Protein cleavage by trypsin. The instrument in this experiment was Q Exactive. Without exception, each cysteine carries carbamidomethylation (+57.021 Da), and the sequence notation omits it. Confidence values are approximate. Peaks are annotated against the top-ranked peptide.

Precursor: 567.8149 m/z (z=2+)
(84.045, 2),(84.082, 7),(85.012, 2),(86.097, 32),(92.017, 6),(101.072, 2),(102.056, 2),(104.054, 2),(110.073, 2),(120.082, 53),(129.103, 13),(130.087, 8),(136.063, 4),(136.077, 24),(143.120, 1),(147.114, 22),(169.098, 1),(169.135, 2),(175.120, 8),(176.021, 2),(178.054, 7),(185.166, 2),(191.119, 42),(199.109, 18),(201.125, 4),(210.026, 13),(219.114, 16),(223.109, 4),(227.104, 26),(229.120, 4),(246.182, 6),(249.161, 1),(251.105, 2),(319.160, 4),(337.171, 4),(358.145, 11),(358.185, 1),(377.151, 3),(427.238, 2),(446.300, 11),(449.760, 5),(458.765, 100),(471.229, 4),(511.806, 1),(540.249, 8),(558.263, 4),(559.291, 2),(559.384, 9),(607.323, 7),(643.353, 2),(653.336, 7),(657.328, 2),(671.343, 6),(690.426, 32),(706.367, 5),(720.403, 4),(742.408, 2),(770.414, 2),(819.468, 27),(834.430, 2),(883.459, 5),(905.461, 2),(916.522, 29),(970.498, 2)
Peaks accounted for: y(8)²⁺ = 458.765; immonium F = 120.082; a(2) = 191.119; y(6) = 690.426; immonium L/I = 86.097; y(8) = 916.522; y(7) = 819.468; PE internal = 227.104; y(1) = 147.114; PE-CO internal = 199.109; b(2) = 219.114; y(1)-H2O = 129.103; y(4) = 446.300; PEM internal = 358.145; y(5) = 559.384; y(1)-NH3 = 130.087; immonium K-NH3 = 84.082; y(2) = 246.182; PEMISL internal = 671.343; y(8)-H2O²⁺ = 449.760; PEMI internal = 471.229; PEMIS internal = 558.263; IS internal = 201.125; immonium E = 102.056; immonium M = 104.054; immonium E-H2O = 84.045; AP internal = 169.098
Matches:
- FAPEMISLVK (confidence 50%)
- FAPEMISIVK (confidence 50%)
Observed mass: 1133.615 Da